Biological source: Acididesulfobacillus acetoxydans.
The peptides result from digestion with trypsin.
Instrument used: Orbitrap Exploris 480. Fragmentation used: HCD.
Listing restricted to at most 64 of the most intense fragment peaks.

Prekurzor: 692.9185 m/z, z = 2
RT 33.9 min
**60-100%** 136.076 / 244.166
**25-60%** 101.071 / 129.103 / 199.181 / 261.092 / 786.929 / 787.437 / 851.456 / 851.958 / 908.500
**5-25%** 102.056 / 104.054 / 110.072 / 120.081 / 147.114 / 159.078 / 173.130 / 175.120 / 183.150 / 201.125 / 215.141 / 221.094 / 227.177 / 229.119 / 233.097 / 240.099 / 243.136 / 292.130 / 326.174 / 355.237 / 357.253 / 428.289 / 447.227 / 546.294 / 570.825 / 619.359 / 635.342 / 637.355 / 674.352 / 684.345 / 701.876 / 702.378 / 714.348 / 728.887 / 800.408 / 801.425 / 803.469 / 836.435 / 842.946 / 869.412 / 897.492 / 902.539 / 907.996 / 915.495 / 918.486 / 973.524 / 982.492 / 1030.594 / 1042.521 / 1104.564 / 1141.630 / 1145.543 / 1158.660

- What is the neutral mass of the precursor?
  Subtract 1.00728 from the m/z and multiply the result by 2: 1383.822 Da.

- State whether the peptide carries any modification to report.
  No reportable modification.

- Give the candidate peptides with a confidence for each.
  ILQQVDFLAIPK - 99%

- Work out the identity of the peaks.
  244.17 -> y2 | 129.10 -> y1-H2O | 199.18 -> a2 | 101.07 -> imm. Q | 120.08 -> imm. F | 803.47 -> y7 | 1030.59 -> y9 | 570.83 -> y10-H2O++ | 902.54 -> y8 | 227.18 -> b2 | 147.11 -> y1 | 447.23 -> internal-DFLA | 1158.66 -> y10 | 355.24 -> b3 | 428.29 -> y4 | 1141.63 -> y10-NH3 | 357.25 -> y3

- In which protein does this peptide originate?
  Precorrin-2 C(20)-methyltransferase domain protein (DEACI_2574, A0A8S0VXH3), residues 27 to 38.

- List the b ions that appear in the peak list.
  b2 and b3.